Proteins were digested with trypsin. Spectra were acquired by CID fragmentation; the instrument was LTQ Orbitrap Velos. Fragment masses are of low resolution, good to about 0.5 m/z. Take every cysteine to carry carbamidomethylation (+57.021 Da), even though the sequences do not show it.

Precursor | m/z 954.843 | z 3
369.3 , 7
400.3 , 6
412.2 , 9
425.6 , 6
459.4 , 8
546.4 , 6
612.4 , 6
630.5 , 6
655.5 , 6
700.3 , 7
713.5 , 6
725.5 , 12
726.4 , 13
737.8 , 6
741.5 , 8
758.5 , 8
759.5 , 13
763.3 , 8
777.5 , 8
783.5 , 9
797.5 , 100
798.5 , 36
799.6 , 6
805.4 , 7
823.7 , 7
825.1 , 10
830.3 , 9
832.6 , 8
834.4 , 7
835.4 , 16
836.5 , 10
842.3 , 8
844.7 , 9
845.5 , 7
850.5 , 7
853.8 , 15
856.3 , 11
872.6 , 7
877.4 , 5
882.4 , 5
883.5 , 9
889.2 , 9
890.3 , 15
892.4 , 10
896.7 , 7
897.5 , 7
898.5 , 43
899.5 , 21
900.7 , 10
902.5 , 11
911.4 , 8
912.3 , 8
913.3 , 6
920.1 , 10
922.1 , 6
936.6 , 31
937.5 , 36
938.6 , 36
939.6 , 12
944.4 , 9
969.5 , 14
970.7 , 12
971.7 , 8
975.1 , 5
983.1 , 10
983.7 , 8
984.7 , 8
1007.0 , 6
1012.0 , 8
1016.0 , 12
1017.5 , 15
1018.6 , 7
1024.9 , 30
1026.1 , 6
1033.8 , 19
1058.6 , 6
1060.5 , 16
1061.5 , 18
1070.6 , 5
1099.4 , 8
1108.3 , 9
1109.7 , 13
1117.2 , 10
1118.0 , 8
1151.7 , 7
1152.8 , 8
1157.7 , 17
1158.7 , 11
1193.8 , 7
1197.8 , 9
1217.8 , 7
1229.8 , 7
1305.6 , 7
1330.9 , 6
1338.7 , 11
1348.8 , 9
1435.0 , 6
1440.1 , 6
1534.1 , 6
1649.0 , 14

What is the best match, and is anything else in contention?
AVTGTTVISQGHPVQTQSTATPAGLAVNR
ID confidence: 99%

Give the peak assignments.
797.5	y8
898.5	y9
798.5	y8 isotope
938.6	b19-H2O 2+
899.5	y9 isotope
1033.8	b21 2+
1157.7	y12
1060.5	y21 2+
853.8	b17 2+
1017.5	y20 2+
969.5	y10
725.5	b8-H2O
1158.7	y12 isotope
856.3	y17 2+
983.1	b20 2+
1117.2	y22 2+
844.7	b17-H2O 2+
830.3	b9
412.2	b5-H2O
1348.8	b14
1152.8	b12
459.4	y4
700.3	y7
630.5	b7
1070.6	y11

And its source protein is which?
Lipoprotein (MXAN_7199, Q1CWB1), residues 206 to 234.

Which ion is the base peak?
Peak at m/z 797.5, assigned y8: the last 8 residues (PAGLAVNR), charge 1+.

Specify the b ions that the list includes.
b7, b9, b12, b14, b17, b20 and b21.